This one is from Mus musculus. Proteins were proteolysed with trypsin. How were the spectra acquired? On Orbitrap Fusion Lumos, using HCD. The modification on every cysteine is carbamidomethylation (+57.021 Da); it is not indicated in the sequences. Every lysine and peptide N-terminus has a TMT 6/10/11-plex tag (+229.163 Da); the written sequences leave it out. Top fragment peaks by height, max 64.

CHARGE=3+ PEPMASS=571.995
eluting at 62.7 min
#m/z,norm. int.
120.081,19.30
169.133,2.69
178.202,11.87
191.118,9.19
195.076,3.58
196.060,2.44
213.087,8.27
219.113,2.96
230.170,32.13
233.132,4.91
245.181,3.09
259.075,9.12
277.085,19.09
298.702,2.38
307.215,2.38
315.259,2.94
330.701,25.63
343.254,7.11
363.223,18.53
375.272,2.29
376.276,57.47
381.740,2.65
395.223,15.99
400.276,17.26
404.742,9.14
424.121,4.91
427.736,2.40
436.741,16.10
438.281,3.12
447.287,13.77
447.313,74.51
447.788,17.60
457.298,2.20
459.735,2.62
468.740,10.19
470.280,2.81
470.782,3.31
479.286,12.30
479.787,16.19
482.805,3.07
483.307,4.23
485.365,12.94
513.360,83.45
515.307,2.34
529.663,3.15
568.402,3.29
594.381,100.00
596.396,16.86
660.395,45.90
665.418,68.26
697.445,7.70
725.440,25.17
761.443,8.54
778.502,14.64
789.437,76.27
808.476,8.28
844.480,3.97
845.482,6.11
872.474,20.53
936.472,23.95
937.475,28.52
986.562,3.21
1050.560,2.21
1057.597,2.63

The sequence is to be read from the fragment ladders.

The precursor m/z of 571.995 at charge 3+ translates to a neutral mass of 1712.963 Da.

The y series goes from the C-terminus, and its starting value is water plus a proton (19.018):
y1 376.276: +357.258 = K(+229.16)
y2 447.313: +71.037 = A
y3 594.381: +147.068 = F
y4 665.418: +71.037 = A
y5 778.502: +113.084 = L/I
From the end of the y ladder to the whole peptide (MH+): 935.47 = unidentified residues

In the b series, reading runs from the N-terminus and begins at a proton (1.007):
b1 343.254: +342.247 = L/I with the terminal +229.16
b2 400.276: +57.022 = G
b3 513.360: +113.084 = L/I
b4 660.395: +147.035 = M(+15.99)
b5 789.437: +129.042 = E
b6 936.472: +147.035 = M(+15.99)

LGLM[Oxidation]EM[Oxidation]IAFAK, calculated mass 1712.961 Da, is the peptide that was matched. The mass differences alone cannot distinguish L from I.

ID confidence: firm, 99%
Fragment matches: 120.081 [imm(F)], 191.118 [int(AF-CO)], 219.113 [int(AF)], 230.170 [cleaved tag], 259.075 [int(M[Oxidation]E-H2O)], 277.085 [int(M[Oxidation]E)], 315.259 [a1], 343.254 [b1], 376.276 [y1], 400.276 [b2], 424.121 [int(M[Oxidation]EM[Oxidation])], 447.313 [y2], 485.365 [a3], 513.360 [b3], 594.381 [y3], 596.396 [b4-CH4SO], 660.395 [b4], 665.418 [y4], 725.440 [b5-CH4SO], 761.443 [a5], 778.502 [y5], 789.437 [b5], 872.474 [b6-CH4SO], 936.472 [b6], 937.475 [b6 isotope]